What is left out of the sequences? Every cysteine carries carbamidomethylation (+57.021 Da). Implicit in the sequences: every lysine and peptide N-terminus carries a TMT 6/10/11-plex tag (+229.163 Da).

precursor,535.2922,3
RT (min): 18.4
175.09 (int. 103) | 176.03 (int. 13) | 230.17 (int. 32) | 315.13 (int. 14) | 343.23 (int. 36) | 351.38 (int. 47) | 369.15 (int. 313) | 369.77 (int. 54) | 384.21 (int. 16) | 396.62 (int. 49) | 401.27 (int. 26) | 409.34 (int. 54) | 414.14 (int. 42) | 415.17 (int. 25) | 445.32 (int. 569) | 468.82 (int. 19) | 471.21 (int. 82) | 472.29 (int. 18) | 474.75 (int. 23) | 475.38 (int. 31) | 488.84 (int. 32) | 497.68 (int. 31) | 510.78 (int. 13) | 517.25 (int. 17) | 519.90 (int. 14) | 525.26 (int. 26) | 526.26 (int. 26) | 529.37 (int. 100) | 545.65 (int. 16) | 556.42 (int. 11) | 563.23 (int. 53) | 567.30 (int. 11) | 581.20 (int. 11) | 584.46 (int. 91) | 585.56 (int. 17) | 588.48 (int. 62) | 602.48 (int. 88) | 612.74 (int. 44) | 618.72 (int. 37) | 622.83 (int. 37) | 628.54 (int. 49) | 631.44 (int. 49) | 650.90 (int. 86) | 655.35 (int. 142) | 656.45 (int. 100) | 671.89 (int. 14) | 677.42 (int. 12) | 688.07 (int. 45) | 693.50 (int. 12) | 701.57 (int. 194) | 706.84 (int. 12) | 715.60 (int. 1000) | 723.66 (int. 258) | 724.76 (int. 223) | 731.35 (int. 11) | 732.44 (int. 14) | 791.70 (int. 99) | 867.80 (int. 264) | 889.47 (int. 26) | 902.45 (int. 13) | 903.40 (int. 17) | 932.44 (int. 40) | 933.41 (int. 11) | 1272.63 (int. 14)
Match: IQIAPDSGGLPER and a sodium ion in place of a proton (+21.982 Da), position not fixed by the fragments - probable, 90%
Taxon: Homo sapiens; Precursor neutral mass: 1602.855 Da
Annotation:
175.09 (int. 103) <y1> | 176.03 (int. 13) <?> | 230.17 (int. 32) <?> | 315.13 (int. 14) <?> | 343.23 (int. 36) <b1> | 351.38 (int. 47) <?> | 369.15 (int. 313) <?> | 369.77 (int. 54) <?> | 384.21 (int. 16) <?> | 396.62 (int. 49) <?> | 401.27 (int. 26) <y3> | 409.34 (int. 54) <?> | 414.14 (int. 42) <?> | 415.17 (int. 25) <?> | 445.32 (int. 569) <b6^2+> | 468.82 (int. 19) <?> | 471.21 (int. 82) <b2> | 472.29 (int. 18) <b2 isotope> | 474.75 (int. 23) <?> | 475.38 (int. 31) <y9^2+> | 488.84 (int. 32) <b7^2+> | 497.68 (int. 31) <?> | 510.78 (int. 13) <?> | 517.25 (int. 17) <?> | 519.90 (int. 14) <?> | 525.26 (int. 26) <?> | 526.26 (int. 26) <?> | 529.37 (int. 100) <p-18^3+> | 545.65 (int. 16) <?> | 556.42 (int. 11) <?> | 563.23 (int. 53) <?> | 567.30 (int. 11) <?> | 581.20 (int. 11) <?> | 584.46 (int. 91) <b3> | 585.56 (int. 17) <b3 isotope> | 588.48 (int. 62) <?> | 602.48 (int. 88) <b10^2+> | 612.74 (int. 44) <?> | 618.72 (int. 37) <?> | 622.83 (int. 37) <?> | 628.54 (int. 49) <y6> | 631.44 (int. 49) <y12^2+> | 650.90 (int. 86) <b11^2+> | 655.35 (int. 142) <b4> | 656.45 (int. 100) <?> | 671.89 (int. 14) <?> | 677.42 (int. 12) <?> | 688.07 (int. 45) <?> | 693.50 (int. 12) <?> | 701.57 (int. 194) <?> | 706.84 (int. 12) <?> | 715.60 (int. 1000) <b12^2+> | 723.66 (int. 258) <?> | 724.76 (int. 223) <?> | 731.35 (int. 11) <?> | 732.44 (int. 14) <?> | 791.70 (int. 99) <?> | 867.80 (int. 264) <?> | 889.47 (int. 26) <b6> | 902.45 (int. 13) <?> | 903.40 (int. 17) <?> | 932.44 (int. 40) <y9-17> | 933.41 (int. 11) <y9-17 isotope> | 1272.63 (int. 14) <?>

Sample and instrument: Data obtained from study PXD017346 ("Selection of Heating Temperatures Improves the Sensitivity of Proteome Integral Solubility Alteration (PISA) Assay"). The sample material stems from Homo sapiens. Experimental condition: material: cell line lysate. Digested with trypsin. Data were collected with CID fragmentation on Orbitrap Fusion. MS2 resolution: low (0.5 m/z tolerance).